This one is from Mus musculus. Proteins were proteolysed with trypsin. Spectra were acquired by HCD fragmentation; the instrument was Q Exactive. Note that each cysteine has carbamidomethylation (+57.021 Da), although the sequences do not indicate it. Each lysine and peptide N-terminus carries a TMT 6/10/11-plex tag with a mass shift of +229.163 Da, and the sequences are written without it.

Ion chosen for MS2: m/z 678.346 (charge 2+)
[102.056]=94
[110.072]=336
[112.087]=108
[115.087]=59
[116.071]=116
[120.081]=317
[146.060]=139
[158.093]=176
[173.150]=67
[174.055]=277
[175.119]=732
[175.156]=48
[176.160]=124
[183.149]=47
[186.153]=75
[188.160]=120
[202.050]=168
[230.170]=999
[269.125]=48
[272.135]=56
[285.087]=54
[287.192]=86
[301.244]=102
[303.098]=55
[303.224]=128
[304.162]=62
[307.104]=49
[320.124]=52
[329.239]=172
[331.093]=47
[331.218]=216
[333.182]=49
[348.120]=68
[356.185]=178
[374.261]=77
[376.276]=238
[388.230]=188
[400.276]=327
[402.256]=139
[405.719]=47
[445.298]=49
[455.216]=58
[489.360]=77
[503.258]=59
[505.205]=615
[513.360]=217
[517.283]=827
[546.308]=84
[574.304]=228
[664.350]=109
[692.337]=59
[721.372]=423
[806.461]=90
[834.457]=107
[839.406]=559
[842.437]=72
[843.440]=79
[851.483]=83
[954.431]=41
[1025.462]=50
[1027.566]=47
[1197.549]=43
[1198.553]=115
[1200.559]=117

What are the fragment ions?
y1 (175.119), y2 (304.162), y5 (692.337), y6 (839.406), y7 (954.431), y8 (1025.462), b1 (331.218), b2 (402.256), b3 (517.283), b4 (664.350), b5 (721.372), b6 (834.457), y1-NH3 (158.093), y3-NH3 (505.205), a1 (303.224), a2 (374.261), a6 (806.461), int. DFG (320.124), int. W[Dioxidation]E (348.120), immonium E (102.056), immonium R-NH3 (112.087), immonium F (120.081), cleaved tag (230.170)

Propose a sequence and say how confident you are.
TADFGIW[Dioxidation]ER, probability 90%

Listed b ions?
b1, b2, b3, b4, b5 and b6.